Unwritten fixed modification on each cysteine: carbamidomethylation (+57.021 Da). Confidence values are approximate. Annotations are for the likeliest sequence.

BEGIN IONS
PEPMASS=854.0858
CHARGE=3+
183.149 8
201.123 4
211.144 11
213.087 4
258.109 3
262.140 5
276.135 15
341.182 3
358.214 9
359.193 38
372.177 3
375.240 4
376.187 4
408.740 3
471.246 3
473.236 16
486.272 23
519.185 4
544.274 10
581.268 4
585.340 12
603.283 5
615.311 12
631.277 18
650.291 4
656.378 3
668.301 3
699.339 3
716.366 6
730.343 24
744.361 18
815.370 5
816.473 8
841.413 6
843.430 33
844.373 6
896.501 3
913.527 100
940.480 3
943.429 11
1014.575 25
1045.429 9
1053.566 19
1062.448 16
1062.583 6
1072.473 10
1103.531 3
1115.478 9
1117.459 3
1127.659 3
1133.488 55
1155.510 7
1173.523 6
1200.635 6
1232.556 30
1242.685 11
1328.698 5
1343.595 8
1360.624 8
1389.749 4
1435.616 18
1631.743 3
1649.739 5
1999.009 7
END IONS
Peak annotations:
262.140  y2
359.193  y3
473.236  y4
544.274  y5
615.311  y6
730.343  y7
844.373  y8
1062.448  y9
1133.488  y10
1232.556  y11
1360.624  y12
631.277  b6
744.361  b7
843.430  b8
940.480  b9
1053.566  b10
1200.635  b11
1328.698  b12
341.182  y3-H2O
1045.429  y9-NH3
1115.478  y10-H2O
1343.595  y12-NH3
603.283  a6
716.366  a7
183.149  int PL-CO
211.144  int PL
213.087  int PD
258.109  int DAA
276.135  int FQ
358.214  int PLF
372.177  int EEI
471.246  int EEIV
486.272  int PLFQ
519.185  int AW(+31.99)ND
585.340  int PLFQV
656.378  int PLFQVA
Hits: {"IGMAEEIVPLFQVAW(+31.99)NDAANPDK": 0.90}
PTMs: dioxidation on W15
Elemental formula: C114H174N28O37S
Monoisotopic mass: 2559.2315 Da
Cleavages seen: 16 of 22
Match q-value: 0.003
Protein match: Acetyl-CoA carboxylase (ACC1, Q00955)
Protein's organism: Saccharomyces cerevisiae
Order not shown by the fragments: I1-E6, D22-K23

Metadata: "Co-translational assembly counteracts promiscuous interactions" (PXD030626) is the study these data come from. Species of origin: Saccharomyces cerevisiae. Recorded for this sample: material: affinity pull-down eluate. enzyme=trypsin. Acquired on Orbitrap Fusion Lumos. These are deconvoluted peaks, so an ion of higher charge, the precursor included, can appear at its 1+ m/z.